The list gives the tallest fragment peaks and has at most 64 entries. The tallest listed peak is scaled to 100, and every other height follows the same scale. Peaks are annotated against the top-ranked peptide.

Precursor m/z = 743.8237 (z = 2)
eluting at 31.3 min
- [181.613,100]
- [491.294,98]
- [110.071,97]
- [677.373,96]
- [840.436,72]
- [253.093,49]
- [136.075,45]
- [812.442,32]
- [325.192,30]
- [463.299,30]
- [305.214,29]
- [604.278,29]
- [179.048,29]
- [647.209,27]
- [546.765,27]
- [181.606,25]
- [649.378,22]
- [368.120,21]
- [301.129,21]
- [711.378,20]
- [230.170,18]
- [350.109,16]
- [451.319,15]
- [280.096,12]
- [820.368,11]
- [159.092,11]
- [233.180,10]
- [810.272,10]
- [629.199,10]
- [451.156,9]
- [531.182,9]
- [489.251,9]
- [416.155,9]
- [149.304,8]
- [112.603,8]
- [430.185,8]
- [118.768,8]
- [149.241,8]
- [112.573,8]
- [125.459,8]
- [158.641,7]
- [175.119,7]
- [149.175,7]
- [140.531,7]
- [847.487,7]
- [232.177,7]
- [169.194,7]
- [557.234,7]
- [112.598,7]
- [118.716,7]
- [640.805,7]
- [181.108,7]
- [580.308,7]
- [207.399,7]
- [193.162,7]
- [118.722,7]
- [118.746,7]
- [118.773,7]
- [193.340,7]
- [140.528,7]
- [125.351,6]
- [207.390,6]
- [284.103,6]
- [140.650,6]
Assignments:
immonium H	110.07
immonium Y	136.08
immonium W	159.09
y1	179.05
internal HD	253.09
y2	280.10
internal YH	301.13
intact tag	305.21
internal HDD	368.12
internal YHD	416.16
a1	463.30
b4^2	489.25
b1	491.29
internal YHDD	531.18
b5^2	546.77
b6^2	604.28
y5-H2O	629.20
y5	647.21
a2	649.38
b2	677.37
y6	810.27
a3	812.44
b3	840.44
Proposed peptide: (tmtpro)-WWYHDDTC(cam)
Confidence: secure, 98%
Modified residues: a TMTpro tag on the N-terminus and carbamidomethylation on C8
Matched intensity: 63%
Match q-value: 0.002
Species: Homo sapiens

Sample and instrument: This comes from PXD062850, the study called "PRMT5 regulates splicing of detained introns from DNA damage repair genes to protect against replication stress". The sample was sourced from Homo sapiens. Recorded for this sample: material: Merkel cell carcinoma cells. The enzyme used for digestion was trypsin. Mass spectrometer: Orbitrap Eclipse. Fragmentation method: HCD.